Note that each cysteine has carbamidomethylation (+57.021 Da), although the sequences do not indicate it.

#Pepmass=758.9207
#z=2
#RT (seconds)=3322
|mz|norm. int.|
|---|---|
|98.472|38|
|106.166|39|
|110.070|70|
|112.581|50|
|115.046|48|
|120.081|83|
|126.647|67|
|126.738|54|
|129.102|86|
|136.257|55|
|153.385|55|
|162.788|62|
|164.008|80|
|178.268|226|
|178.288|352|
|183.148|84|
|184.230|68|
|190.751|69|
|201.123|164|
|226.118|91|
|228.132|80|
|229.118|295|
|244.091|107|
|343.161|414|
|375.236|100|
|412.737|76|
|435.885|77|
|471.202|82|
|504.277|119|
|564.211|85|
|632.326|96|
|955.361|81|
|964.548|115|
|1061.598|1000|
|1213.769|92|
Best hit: VENLPTFLVELSR (firm)
Modifications: none | Precursor mass error: -1.9 ppm | Share of listed intensity explained: 53% | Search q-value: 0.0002 | Species: Homo sapiens | Neutral mass: 1515.827 Da | Termini: one end was not made by the enzyme | Stretches of unproven order: V1-E2, T6-V9, L11-R13
Labelled peaks: y3 = 375.236, y4 = 504.277, y8 = 964.548, y9 = 1061.598, b2 = 229.118, b3 = 343.161, a2 = 201.123, NL internal = 228.132, EN internal = 244.091, Imm-F = 120.081

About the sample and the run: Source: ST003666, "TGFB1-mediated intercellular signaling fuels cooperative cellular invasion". This sample is of Homo sapiens origin. Sample conditions: material: conditioned medium; strain: leader subpopulation. The digesting enzyme was trypsin. The peptide ions were fragmented by HCD; the mass spectrometer was Thermo Orbitrap Fusion Lumos Tribrid.